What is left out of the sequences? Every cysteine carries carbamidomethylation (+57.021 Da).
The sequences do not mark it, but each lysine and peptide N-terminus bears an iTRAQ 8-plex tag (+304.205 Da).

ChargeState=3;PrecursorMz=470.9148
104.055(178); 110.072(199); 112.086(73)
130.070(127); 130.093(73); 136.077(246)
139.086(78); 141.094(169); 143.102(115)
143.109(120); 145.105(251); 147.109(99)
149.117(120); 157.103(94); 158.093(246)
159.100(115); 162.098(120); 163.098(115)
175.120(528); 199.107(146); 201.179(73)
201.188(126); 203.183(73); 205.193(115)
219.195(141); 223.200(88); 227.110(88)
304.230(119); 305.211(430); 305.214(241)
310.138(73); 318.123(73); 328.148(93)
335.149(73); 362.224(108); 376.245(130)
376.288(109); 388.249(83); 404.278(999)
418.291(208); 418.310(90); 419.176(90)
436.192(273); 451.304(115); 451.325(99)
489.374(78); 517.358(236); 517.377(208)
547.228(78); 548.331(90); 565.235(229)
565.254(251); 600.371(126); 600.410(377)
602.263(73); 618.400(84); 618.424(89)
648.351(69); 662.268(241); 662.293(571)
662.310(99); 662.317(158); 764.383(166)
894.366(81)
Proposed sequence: VLTMPETCR (99%)
Modifications: only the fixed ones
Chemical formula: C52[13C]7H103N16[15N]O18S2
Monoisotopic mass: 1409.7314 Da
Explained intensity: 47%
Bond coverage: 8 of 8
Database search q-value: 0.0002
Protein: 26S proteasome non-ATPase regulatory subunit 1 (PSMD1, A0ABI7YI52)
Taxon: Felis catus
Measured neutral mass: 1409.723 Da
Residues whose order the peaks leave open: none
Peak identities: 104.055 -> imm M, 112.086 -> imm R-NH3, 158.093 -> y1-NH3, 175.120 -> y1, 305.211 -> tag ion, 310.138 -> internal-PET-H2O, 318.123 -> y2-NH3, 328.148 -> internal-PET, 335.149 -> y2, 376.288 -> a1, 404.278 -> b1, 419.176 -> y3-NH3, 436.192 -> y3, 489.374 -> a2, 517.358 -> b2, 547.228 -> y4-H2O, 565.235 -> y4, 600.410 -> b3-H2O, 618.424 -> b3, 662.293 -> y5, 894.366 -> y7

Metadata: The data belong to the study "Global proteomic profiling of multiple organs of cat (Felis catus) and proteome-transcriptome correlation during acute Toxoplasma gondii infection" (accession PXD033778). The sample analysed here came from Felis catus. Recorded for this sample: time: 7 days post-infection. The protein sample was treated with trypsin for digestion. Instrument = TripleTOF 5600.